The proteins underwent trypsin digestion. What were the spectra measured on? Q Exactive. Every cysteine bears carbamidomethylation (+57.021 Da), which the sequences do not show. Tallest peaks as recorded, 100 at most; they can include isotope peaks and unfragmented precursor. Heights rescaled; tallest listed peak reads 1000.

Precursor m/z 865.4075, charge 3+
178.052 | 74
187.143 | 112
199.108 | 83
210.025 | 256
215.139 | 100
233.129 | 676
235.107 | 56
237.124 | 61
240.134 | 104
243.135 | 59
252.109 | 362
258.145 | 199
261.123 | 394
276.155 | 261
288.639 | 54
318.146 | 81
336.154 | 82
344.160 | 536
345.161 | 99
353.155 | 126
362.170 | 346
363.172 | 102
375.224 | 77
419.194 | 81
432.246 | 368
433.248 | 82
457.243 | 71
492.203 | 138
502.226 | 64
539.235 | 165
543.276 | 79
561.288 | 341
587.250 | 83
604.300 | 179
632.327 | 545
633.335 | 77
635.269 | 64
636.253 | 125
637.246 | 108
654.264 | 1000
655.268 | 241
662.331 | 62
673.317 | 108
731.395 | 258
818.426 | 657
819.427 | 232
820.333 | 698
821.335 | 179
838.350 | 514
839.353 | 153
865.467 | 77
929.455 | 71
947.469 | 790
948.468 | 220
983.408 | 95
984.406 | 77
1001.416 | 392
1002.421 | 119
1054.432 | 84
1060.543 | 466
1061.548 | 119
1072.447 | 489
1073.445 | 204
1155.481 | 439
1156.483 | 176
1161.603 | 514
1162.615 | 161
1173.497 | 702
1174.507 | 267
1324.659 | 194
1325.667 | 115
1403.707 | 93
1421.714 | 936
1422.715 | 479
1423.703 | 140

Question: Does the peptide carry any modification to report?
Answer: No, none.

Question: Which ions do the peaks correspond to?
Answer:
y2: 276.16
y3: 375.22
y4: 432.25
y5: 561.29
y6: 632.33
y7: 731.40
y8: 818.43
y9: 947.47
y10: 1060.54
y11: 1161.60
y12: 1324.66
y13: 1421.71
b2: 252.11
b3: 353.16
b4: 539.24
b5: 654.26
b7: 838.35
b8: 1001.42
b9: 1072.45
b10: 1173.50
b10^2: 587.25
y2-H2O: 258.15
y5-H2O: 543.28
y9-H2O: 929.46
y13-H2O: 1403.71
b5-H2O: 636.25
b7-H2O: 820.33
b8-H2O: 983.41
b8-H2O^2: 492.20
b9-H2O: 1054.43
b10-H2O: 1155.48
internal TL-CO: 187.14
internal TP: 199.11
internal TL: 215.14
internal PY-CO: 233.13
internal YA: 235.11
internal LE: 243.14
internal PY: 261.12
internal YAT-H2O: 318.15
internal YAT: 336.15
internal TPY-H2O: 344.16
internal TPY: 362.17
internal PSYA: 419.19
internal PYTLE: 604.30
internal TPY-H2O 13C: 345.16
internal TPY 13C: 363.17
y4 13C: 433.25
y6 13C: 633.34
b5 13C: 655.27
y8 13C: 819.43
b7-H2O 13C: 821.34
b7 13C: 839.35
y9 13C: 948.47
b8-H2O 13C: 984.41
b8 13C: 1002.42
y10 13C: 1061.55
b9 13C: 1073.45
b10-H2O 13C: 1156.48
y11 13C: 1162.62
b10 13C: 1174.51
y12 13C: 1325.67
y13 13C: 1422.72

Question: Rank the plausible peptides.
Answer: HNTWDPSYATPYTLESVAEGVEK, 99%

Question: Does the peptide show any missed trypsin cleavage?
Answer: No missed cleavages.

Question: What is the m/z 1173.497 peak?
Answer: Ion b10 is the peak at m/z 1173.497: the first 10 residues (HNTWDPSYAT), charge 1+.